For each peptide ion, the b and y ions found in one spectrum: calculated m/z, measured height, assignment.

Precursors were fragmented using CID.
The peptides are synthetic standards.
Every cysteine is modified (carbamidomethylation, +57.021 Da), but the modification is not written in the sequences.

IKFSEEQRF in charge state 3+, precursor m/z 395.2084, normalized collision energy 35
166.086	1077 "y1"
195.131	62 "b3(2+)"
225.627	395 "y3(2+)"
238.647	87 "b4(2+)"
242.186	1775 "b2"
290.148	580 "y4(2+)"
303.168	1669 "b5(2+)"
322.187	1331 "y2"
354.669	273 "y5(2+)"
367.690	2133 "b6(2+)"
389.255	455 "b3"
398.185	15 "y6(2+)"
431.719	307 "b7(2+)"
450.246	5259 "y3"
471.719	6646 "y7(2+)"
476.287	305 "b4"
509.769	1831 "b8(2+)"
535.767	10000 "y8(2+)"
579.289	3013 "y4"
605.329	809 "b5"
708.331	435 "y5"
734.372	140 "b6"
795.363	128 "y6"
942.432	66 "y7"

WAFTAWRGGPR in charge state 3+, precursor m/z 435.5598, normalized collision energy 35
165.100	5 "y3(2+)"
175.119	56 "y1"
193.611	6 "y4(2+)"
258.124	984 "b2"
271.662	464 "y5(2+)"
329.193	55 "y3"
364.701	486 "y6(2+)"
386.215	594 "y4"
400.220	540 "y7(2+)"
405.192	187 "b3"
450.744	1838 "y8(2+)"
460.232	54 "b7(2+)"
506.240	50 "b4"
517.254	17 "b9(2+)"
524.278	10000 "y9(2+)"
542.316	25 "y5"
559.796	1969 "y10(2+)"
565.780	31 "b10(2+)"
577.277	29 "b5"
728.395	7 "y6"
763.356	2 "b6"
799.432	1 "y7"
900.480	7 "y8"
1047.548	5 "y9"

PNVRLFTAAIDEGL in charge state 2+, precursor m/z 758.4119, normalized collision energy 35
311.171	128 "b3"
318.166	598 "y3"
433.193	1788 "y4"
450.259	224 "b8(2+)"
467.272	587 "b4"
485.777	1970 "b9(2+)"
542.319	1197 "b10(2+)"
546.277	1555 "y5"
580.357	699 "b5"
599.833	6597 "b11(2+)"
617.314	1423 "y6"
664.354	5142 "b12(2+)"
688.351	797 "y7"
692.865	4270 "b13(2+)"
727.425	2698 "b6"
789.399	965 "y8"
828.473	1688 "b7"
899.510	4036 "b8"
936.467	322 "y9"
970.547	5391 "b9"
1049.551	270 "y10"
1083.631	10000 "b10"
1198.658	3164 "b11"
1205.652	176 "y11"
1304.721	270 "y12"
1327.700	128 "b12"
1384.722	125 "b13"
1418.764	39 "y13"